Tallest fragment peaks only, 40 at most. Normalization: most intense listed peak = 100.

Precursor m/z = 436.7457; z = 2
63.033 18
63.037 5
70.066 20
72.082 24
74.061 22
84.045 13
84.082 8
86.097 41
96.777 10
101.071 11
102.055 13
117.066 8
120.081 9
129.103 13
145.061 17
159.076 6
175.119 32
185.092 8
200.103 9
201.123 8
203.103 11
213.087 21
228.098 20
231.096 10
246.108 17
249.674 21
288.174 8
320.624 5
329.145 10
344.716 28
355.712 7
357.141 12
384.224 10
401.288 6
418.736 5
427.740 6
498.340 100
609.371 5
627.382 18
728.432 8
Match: SGTEPLLR
Assignment confidence: possible
Also possible: SGTEPLIR [possible]
Leucine and isoleucine cannot be told apart here.
Identified fragments for the leading candidate:
63.033 18 ?
63.037 5 ?
70.066 20 immonium P
72.082 24 ?
74.061 22 immonium T
84.045 13 immonium E-18
84.082 8 ?
86.097 41 immonium L/I
96.777 10 ?
101.071 11 ?
102.055 13 immonium E
117.066 8 a2
120.081 9 ?
129.103 13 ?
145.061 17 b2
159.076 6 internal GT
175.119 32 y1
185.092 8 ?
200.103 9 ?
201.123 8 ?
203.103 11 internal TE-28
213.087 21 internal TE-18
228.098 20 b3-18
231.096 10 internal TE
246.108 17 b3
249.674 21 y4^2+
288.174 8 ?
320.624 5 ?
329.145 10 ?
344.716 28 ?
355.712 7 y6-18^2+
357.141 12 b4-18
384.224 10 y7-18^2+
401.288 6 y3
418.736 5 ?
427.740 6 p-18^2+
498.340 100 y4
609.371 5 y5-18
627.382 18 y5
728.432 8 y6

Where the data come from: Digest: trypsin. Spectra from Q Exactive, fragmentation method HCD.